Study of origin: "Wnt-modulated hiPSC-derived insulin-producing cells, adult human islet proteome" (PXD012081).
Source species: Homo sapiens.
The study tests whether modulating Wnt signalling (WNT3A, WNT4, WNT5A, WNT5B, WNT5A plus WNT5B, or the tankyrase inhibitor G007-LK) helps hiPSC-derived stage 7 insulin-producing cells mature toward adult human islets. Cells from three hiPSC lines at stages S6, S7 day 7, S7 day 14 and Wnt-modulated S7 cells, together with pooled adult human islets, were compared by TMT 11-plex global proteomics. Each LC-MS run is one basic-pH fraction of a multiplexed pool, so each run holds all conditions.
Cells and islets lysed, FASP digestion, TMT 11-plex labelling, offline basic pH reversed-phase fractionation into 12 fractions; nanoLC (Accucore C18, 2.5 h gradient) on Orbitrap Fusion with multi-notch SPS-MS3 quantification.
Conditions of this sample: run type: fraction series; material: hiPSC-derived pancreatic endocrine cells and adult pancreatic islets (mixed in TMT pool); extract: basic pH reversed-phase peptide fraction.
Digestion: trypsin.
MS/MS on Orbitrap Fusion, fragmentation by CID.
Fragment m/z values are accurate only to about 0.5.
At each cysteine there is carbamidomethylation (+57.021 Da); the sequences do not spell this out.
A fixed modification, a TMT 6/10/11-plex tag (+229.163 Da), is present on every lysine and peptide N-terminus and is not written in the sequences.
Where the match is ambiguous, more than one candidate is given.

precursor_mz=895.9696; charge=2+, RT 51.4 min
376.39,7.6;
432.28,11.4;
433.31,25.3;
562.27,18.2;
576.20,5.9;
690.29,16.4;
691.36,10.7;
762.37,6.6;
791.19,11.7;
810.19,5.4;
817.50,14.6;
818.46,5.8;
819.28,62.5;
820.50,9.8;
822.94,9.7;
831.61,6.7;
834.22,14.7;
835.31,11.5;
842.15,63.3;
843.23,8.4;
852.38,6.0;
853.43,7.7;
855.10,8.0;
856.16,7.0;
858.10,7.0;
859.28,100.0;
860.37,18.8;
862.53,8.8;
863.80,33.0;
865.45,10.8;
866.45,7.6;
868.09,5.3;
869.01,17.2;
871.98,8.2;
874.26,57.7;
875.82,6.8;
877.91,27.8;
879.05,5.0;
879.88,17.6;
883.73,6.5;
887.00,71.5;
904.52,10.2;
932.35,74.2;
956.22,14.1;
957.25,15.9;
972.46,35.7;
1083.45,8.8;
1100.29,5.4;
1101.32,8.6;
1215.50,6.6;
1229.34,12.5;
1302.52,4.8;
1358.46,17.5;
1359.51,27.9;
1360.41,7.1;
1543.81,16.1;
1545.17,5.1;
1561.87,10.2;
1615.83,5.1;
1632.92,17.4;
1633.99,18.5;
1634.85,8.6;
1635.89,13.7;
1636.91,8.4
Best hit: W[Oxidation]GSNELPAEEGK (90%)
Mods: oxidation on W1
Chemical formula: C73[13C]8H125N17[15N]2O26
Monoisotopic mass: 1789.9252 Da
Precursor mass error: -0.3 ppm
Explained intensity: 46%
Bonds covered: 9 of 11
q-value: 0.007
Protein match: Sarcoplasmic/endoplasmic reticulum calcium ATPase 2 (ATP2A2, P16615)
Organism: Homo sapiens
Neutral mass: 1789.925 Da
Order not fixed by the main ion series: A8-E9, G11-K12
Fragment annotation:
859.28,y6
932.35,b6
887.00,prec-H2O++
819.28,b5
972.46,y7
1359.51,y11
433.31,y2
860.37,y6 M+1
562.27,y3
1358.46,b10
690.29,b4
432.28,b1
1083.45,b8-NH3 or y8-H2O
1360.41,y11 M+1
1215.50,y9
762.37,y5
576.20,b3
1302.52,y10